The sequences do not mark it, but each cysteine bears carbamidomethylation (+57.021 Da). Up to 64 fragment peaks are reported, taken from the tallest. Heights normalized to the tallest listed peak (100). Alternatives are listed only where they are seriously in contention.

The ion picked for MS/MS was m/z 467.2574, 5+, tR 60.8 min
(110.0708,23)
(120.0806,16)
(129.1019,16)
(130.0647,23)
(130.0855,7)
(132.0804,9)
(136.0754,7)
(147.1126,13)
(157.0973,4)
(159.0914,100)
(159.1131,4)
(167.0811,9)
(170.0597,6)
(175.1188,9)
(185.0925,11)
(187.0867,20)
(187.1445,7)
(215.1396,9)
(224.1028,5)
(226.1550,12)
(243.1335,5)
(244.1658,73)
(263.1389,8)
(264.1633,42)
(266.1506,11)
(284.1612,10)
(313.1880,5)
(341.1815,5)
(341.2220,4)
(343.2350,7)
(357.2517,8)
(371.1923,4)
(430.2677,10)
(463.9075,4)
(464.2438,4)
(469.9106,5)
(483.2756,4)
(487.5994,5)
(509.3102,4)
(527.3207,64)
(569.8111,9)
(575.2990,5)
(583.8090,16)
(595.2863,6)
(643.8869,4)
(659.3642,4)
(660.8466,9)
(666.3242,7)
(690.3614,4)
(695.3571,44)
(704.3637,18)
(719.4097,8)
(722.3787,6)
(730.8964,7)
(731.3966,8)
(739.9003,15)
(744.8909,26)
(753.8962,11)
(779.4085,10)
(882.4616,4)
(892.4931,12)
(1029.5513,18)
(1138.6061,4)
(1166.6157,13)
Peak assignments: 110.0708 is immonium H; 129.1019 is y1-H2O; 130.0855 is y1-NH3; 147.1126 is y1; 157.0973 is internal-PS-CO; 159.0914 is immonium W; 167.0811 is internal-PS-H2O; 185.0925 is internal-PS; 215.1396 is a2; 226.1550 is y2-H2O; 243.1335 is b2; 244.1658 is y2; 264.1633 is y5(2+); 266.1506 is internal-PSV-H2O; 284.1612 is internal-PSV; 341.1815 is internal-PGSV; 343.2350 is y3; 371.1923 is b3; 430.2677 is y4; 469.9106 is b13(3+); 509.3102 is y5-H2O; 527.3207 is y5; 575.2990 is b10-NH3(2+); 583.8090 is b10(2+); 595.2863 is b5; 660.8466 is b12(2+); 666.3242 is b6; 695.3571 is b13-H2O(2+); 704.3637 is b13(2+); 744.8909 is b14-H2O(2+); 753.8962 is b14(2+); 779.4085 is b7; 892.4931 is b8; 1029.5513 is b9; 1166.6157 is b10
Best hit: LEQHSAILHHPGSVWIPSVPK, probability 0.99
Modifications: none
Calculated monoisotopic mass: 2331.2488 Da
Explained intensity: 74%
From protein: Uncharacterized protein (TGME49_248740, S8G0I2)
Measured neutral mass: 2331.251 Da
Order taken from the database: L1-E2, H4-S5, P11-G12, W15-I16

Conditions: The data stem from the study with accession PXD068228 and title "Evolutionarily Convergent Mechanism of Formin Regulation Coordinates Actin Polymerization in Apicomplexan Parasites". The sample was prepared from Toxoplasma gondii ME49. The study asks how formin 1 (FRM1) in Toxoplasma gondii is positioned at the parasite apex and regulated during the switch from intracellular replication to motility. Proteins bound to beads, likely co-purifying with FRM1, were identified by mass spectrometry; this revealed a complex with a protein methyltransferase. Sample conditions: strain: ME49; extract: in-gel tryptic digest. Digested with trypsin. Tandem mass spectra were obtained on Orbitrap Eclipse.